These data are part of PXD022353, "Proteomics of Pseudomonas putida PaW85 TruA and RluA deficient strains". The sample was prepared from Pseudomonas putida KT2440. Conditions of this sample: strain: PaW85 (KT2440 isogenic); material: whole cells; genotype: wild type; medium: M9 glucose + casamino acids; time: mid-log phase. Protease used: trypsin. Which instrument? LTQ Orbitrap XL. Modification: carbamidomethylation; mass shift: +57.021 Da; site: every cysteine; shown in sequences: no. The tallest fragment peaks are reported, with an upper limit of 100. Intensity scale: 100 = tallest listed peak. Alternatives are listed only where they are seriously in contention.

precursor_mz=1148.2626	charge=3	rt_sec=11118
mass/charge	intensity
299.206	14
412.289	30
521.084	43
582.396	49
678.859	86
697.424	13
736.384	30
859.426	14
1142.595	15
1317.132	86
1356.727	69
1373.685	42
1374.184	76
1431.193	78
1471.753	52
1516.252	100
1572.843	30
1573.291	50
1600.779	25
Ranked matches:
  GKIIGIDLGTTNSCVSILEN(+0.98)GNVKVIENAEGAR | strong
Elemental formula: C145H248N42O52S | Monoisotopic mass: 3441.7773 Da | Precursor mass error: -3.3 ppm | Explained intensity: 86% | Backbone bonds with an ion: 9 of 32 | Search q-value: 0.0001 | Source protein: Chaperone protein DnaK (dnaK, Q88DU2)
Marked peaks:
299.206,b(3)
412.289,b(4)
582.396,b(6)
678.859,y(13) 2+
697.424,b(7)
736.384,y(14) 2+
859.426,y(8)
1142.595,precursor-NH3 3+
1317.132,y(25) 2+
1356.727,y(13)
1373.685,y(26) 2+
1374.184,y(26) 2+ 13C
1431.193,y(27) 2+
1471.753,y(14)
1516.252,y(29) 2+
1600.779,y(15)